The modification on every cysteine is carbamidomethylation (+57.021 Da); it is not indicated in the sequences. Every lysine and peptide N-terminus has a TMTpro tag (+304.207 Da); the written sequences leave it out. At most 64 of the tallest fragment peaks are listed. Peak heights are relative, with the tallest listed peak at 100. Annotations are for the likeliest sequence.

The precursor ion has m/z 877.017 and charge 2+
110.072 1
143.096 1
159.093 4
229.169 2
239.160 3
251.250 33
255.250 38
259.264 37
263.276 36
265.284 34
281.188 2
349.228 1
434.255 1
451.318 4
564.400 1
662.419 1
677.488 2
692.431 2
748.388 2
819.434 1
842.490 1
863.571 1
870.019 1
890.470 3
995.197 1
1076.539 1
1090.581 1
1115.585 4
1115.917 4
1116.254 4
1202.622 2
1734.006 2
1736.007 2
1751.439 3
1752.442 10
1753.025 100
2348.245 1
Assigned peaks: 451.318 (y1), 564.400 (y2), 677.488 (y3), 863.571 (y4), 434.255 (b1), 748.388 (b3), 819.434 (b4), 890.470 (b5), 1076.539 (b6), 1753.025 (parent), 159.093 (imm. W)
Putative peptide: EWQAAWLLK
Estimated confidence: 0.90
Modifications: only the fixed ones
Formula: C72[13C]14H131N15[15N]4O19
Monoisotopic mass: 1752.0220 Da
Bond coverage: 7 of 8
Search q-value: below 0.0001
Measured neutral mass: 1752.019 Da
Stretches of unproven order: W2-Q3

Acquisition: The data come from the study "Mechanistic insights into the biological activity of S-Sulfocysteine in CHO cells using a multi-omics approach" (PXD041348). The sample was sourced from Cricetulus griseus. Experimental condition: run type: fraction series; strain: CHO-K1 GS; material: cells; extract: tryptic peptides, high pH reversed-phase fraction; fraction: fraction 4. Proteins were subjected to digestion with trypsin. Spectrometer: timsTOF Pro.